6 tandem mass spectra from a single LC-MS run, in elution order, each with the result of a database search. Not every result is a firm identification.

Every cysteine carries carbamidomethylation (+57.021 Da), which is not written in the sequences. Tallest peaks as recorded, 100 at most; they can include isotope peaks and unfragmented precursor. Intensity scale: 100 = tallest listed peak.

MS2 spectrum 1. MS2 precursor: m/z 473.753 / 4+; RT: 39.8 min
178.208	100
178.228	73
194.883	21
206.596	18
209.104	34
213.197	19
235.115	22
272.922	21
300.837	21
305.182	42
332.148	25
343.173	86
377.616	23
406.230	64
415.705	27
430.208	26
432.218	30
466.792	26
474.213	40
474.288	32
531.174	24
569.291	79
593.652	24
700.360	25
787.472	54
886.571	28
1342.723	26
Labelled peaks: b2 209.104, y3 305.182, y4 406.230, b9-H2O²⁺ 432.218, y5 569.291
Candidates:
1) HAVSEGTKAVTK[+114.0429]YTSAK - 75%
2) HAVSEGTK[+114.0429]AVTKYTSAK - 15%
Too few site-determining ions to place the modification firmly.

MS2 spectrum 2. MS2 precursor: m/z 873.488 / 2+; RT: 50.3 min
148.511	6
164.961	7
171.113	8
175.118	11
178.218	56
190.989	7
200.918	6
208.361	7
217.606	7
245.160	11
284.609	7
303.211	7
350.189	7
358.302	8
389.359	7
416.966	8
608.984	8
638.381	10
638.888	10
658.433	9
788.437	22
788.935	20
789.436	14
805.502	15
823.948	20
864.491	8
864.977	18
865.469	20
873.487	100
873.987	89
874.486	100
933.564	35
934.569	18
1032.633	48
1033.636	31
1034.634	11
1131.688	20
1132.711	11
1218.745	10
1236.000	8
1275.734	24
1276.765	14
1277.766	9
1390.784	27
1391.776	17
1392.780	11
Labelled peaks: b2 171.113, y1 175.118, y2 303.211, y10²⁺ 638.381, y10²⁺ 13C 638.888, y4 658.433, y13²⁺ 788.437, y13²⁺ 13C 788.935, y13²⁺ 13C2 789.436, y5 805.502, y14²⁺ 823.948, p-H2O²⁺ 864.491, p-NH3²⁺ 864.977, p²⁺ 873.487, p²⁺ 13C 873.987, p²⁺ 13C2 874.486, y6 933.564, y6 13C 934.569, y7 1032.633, y7 13C 1033.636, y7 13C2 1034.634, y8 1131.688, y9 1218.745, y10 1275.734, y11 1390.784, y11 13C 1391.776, y11 13C2 1392.780
Candidates:
1) VAGQDGSVVQFK[+114.0429]IKR - 85%
2) VAGQDGSVVQFKIK[+114.0429]R - 15%
Too few site-determining ions to place the modification firmly.
Calculated monoisotopic mass: 1744.9584 Da; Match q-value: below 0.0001

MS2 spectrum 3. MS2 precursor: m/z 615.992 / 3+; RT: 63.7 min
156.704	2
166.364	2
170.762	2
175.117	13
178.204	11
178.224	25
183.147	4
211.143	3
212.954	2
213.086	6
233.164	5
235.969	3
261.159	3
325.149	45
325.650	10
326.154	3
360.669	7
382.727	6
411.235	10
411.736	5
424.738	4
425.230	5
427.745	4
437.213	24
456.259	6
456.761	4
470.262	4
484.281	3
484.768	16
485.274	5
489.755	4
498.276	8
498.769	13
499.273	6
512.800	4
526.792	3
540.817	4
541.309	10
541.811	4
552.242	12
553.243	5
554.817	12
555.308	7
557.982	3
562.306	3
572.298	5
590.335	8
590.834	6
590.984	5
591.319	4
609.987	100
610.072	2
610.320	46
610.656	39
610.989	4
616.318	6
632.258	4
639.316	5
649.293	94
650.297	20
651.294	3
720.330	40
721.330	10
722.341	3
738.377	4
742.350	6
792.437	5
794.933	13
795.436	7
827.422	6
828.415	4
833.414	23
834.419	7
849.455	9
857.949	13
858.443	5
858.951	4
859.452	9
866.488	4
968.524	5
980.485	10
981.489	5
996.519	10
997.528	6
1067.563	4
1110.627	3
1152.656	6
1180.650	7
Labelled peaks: y1 175.117, int PL-CO 183.147, int PL 211.143, int PD 213.086, int LF-CO 233.164, int LF 261.159, y5²⁺ 325.149, y5²⁺ 13C 325.650, y5²⁺ 13C2 326.154, y6²⁺ 360.669, b6-H2O²⁺ 424.738, b6-NH3²⁺ 425.230, y3 437.213, b7-H2O²⁺ 498.276, b7-NH3²⁺ 498.769, b7-NH3²⁺ 13C 499.273, y4 552.242, y4 13C 553.243, b8-H2O²⁺ 554.817, b8-NH3²⁺ 555.308, b9-H2O²⁺ 590.335, b9-H2O²⁺ 13C 590.834, p-H2O³⁺ 609.987, p-H2O³⁺ 13C 610.320, p-H2O³⁺ 13C2 610.656, p-H2O³⁺ 13C3 610.989, b4-NH3 639.316, y5 649.293, y5 13C 650.297, y5 13C2 651.294, y6 720.330, y6 13C 721.330, y12²⁺ 794.933, y12²⁺ 13C 795.436, b13-H2O²⁺ 827.422, y7 833.414, y7 13C 834.419, b6-NH3 849.455, y13²⁺ 859.452, b6 866.488, y8 980.485, y8 13C 981.489, b7-NH3 996.519, b7-NH3 13C 997.528, b9-NH3 1180.650
Candidates:
1) QEK[+114.0429]RPLFLAPDFDR - 99%
Calculated monoisotopic mass: 1844.9533 Da; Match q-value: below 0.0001

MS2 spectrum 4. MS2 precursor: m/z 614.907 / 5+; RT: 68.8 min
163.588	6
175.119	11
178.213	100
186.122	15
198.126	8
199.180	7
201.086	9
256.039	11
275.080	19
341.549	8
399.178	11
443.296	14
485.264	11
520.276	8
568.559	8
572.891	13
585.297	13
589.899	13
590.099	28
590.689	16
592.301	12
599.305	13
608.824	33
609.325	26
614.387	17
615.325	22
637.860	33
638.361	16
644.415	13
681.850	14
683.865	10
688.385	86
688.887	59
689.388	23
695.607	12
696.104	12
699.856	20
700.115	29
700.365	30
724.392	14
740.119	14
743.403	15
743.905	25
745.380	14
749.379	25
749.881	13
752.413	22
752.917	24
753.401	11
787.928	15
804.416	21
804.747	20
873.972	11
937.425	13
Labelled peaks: y1 175.119, b2 275.080, y7²⁺ 443.296, y10²⁺ 637.860, y10²⁺ 13C 638.361, y5 644.415, y11²⁺ 688.385, y11²⁺ 13C 688.887, y11²⁺ 13C2 689.388, y12-H2O²⁺ 743.403, y12-NH3²⁺ 743.905, y12²⁺ 752.413, y12²⁺ 13C 752.917, y19³⁺ 804.416, y19³⁺ 13C 804.747
Candidates:
1) NCGQTVHDEVANK[+114.0429]QTMEELKDLLKR - 90%
Calculated monoisotopic mass: 3069.4972 Da; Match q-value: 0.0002

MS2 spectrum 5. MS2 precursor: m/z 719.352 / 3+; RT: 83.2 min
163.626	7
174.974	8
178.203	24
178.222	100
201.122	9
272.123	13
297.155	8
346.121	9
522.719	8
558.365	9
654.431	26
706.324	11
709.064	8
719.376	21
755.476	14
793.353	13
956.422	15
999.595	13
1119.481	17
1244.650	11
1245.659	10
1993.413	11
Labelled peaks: a2 201.122, y6 706.324, y7 793.353, y8 956.422, y9 1119.481
Candidates:
1) DLK[+114.0429]PENLLYYSLDEDSK - 90%
Calculated monoisotopic mass: 2155.0321 Da; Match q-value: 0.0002

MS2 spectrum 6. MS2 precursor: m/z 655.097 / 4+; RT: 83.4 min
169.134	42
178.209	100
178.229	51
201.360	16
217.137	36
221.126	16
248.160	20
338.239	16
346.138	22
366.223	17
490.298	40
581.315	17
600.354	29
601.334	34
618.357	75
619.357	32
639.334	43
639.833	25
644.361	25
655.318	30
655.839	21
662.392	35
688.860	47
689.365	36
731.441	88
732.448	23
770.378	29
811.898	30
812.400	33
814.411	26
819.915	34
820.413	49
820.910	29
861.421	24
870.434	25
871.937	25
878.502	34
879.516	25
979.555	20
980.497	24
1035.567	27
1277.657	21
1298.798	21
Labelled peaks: a2 169.134, y2 248.160, y5²⁺ 366.223, y3 490.298, y4-NH3 601.334, y4 618.357, y4 13C 619.357, b12²⁺ 688.860, b12²⁺ 13C 689.365, y5 731.441, y5 13C 732.448, b14²⁺ 819.915, b14²⁺ 13C 820.413, b14²⁺ 13C2 820.910, b15-H2O²⁺ 861.421, b15²⁺ 870.434, y6 878.502, y7 979.555, y15-H2O²⁺ 980.497
Candidates:
1) VPTVSRPYSFIEFDTFIQK[+114.0429]TK - 90%
Calculated monoisotopic mass: 2616.3588 Da; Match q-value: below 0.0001

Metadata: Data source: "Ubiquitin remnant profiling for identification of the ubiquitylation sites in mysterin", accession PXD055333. Biological source: Homo sapiens. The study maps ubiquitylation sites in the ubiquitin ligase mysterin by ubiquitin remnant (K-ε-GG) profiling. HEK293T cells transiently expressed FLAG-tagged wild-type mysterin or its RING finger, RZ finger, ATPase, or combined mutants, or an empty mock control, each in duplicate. Recorded for this sample: strain: HEK293T; material: cells; genotype: mysterin ATPase mutant (K2426A/K2775A) overexpression; extract: K-ε-GG ubiquitin remnant peptide enrichment. enzyme=trypsin. The measurements used Orbitrap Fusion Lumos as the mass spectrometer and HCD for fragmentation.